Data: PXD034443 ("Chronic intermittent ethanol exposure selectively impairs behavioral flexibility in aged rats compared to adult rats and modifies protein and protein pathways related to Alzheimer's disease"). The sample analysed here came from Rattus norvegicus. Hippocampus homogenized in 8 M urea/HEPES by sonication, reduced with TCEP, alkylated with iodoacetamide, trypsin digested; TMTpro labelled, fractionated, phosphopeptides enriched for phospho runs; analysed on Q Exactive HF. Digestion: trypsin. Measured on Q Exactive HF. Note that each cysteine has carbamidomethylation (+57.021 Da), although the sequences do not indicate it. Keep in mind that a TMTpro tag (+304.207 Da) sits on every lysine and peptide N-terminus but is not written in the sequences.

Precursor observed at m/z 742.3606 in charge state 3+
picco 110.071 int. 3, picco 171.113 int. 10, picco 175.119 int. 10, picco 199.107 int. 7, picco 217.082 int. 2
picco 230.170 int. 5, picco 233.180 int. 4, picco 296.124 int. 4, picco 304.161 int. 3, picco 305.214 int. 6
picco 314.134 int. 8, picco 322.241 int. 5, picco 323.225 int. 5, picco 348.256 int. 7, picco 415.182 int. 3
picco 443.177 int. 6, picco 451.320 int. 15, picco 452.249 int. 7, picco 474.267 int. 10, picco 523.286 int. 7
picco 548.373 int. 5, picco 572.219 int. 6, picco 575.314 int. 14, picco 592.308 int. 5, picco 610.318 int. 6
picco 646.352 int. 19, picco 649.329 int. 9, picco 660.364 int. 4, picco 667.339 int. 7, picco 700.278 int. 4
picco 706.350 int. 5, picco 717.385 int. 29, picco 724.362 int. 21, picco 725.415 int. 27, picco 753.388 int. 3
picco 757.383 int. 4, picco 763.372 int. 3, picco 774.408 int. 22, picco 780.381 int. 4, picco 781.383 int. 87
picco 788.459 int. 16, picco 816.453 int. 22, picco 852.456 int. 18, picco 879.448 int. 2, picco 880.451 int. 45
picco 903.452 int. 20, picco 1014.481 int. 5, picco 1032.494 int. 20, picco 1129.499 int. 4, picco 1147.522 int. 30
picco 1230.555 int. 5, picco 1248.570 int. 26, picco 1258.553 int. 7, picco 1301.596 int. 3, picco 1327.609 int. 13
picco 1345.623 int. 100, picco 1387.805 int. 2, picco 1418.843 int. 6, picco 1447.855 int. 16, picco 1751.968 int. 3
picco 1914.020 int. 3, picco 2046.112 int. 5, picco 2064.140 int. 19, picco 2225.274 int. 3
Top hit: M[Oxidation]ASGGGVPTDEEQATGLER (prob. 99%)
Mods: oxidation on M1
Calculated monoisotopic mass: 2224.0602 Da
Mass error: -0.1 ppm
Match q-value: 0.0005
Protein: Cytochrome c oxidase subunit 5B, mitochondrial (Cox5b, P12075)
Protein positions: 31-49
Taxon: Rattus norvegicus
Neutral mass: 2224.060 Da
Fragment annotation:
m/z 171.113: internal-GL
m/z 175.119: y1
m/z 199.107: internal-PT
m/z 217.082: internal-TD
m/z 296.124: internal-PTD-H2O
m/z 304.161: y2
m/z 305.214: whole tag
m/z 314.134: internal-PTD
m/z 443.177: internal-PTDE
m/z 452.249: b1
m/z 474.267: y4
m/z 523.286: b2
m/z 572.219: internal-PTDEE
m/z 575.314: y5
m/z 592.308: b3-H2O
m/z 610.318: b3
m/z 646.352: y6
m/z 649.329: b4-H2O
m/z 660.364: b5-CH4SO
m/z 667.339: b4
m/z 700.278: internal-PTDEEQ
m/z 706.350: b5-H2O
m/z 717.385: b6-CH4SO
m/z 724.362: b5
m/z 753.388: a6
m/z 757.383: y7-NH3
m/z 763.372: b6-H2O
m/z 774.408: y7
m/z 781.383: b6
m/z 816.453: b7-CH4SO
m/z 852.456: a7
m/z 880.451: b7
m/z 903.452: y8
m/z 1014.481: y9-H2O
m/z 1032.494: y9
m/z 1147.522: y10
m/z 1230.555: y11-H2O
m/z 1248.570: y11
m/z 1327.609: y12-H2O
m/z 1345.623: y12